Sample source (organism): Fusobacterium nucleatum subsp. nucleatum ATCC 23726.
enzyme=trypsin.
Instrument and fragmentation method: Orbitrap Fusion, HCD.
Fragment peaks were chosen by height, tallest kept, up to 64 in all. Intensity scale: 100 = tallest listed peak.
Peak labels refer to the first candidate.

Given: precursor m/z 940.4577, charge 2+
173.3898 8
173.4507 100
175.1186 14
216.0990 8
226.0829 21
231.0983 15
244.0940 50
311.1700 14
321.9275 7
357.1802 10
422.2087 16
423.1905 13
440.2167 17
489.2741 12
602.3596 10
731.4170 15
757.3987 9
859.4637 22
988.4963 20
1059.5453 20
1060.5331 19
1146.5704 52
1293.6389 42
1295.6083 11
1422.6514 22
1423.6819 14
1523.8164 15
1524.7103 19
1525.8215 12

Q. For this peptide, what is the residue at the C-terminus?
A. Arginine, i.e. R.

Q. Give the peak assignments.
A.
1146.5704 → y10+
244.0940 → b2+
1293.6389 → y11+
859.4637 → y7+
226.0829 → b2-H2O+
1059.5453 → y9+
988.4963 → y8+
440.2167 → b4-H2O+
231.0983 → int TE
731.4170 → y6+
175.1186 → y1+
489.2741 → y4+
357.1802 → b3+
602.3596 → y5+
216.0990 → a2+

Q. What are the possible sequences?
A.
* ENITEFSAEQEINSLR [0.99]

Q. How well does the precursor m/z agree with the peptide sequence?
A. By calculation the m/z is 940.4552, which means an error of +2.6 ppm.

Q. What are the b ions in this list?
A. b2 and b3.

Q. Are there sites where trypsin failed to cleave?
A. Missed sites: 0.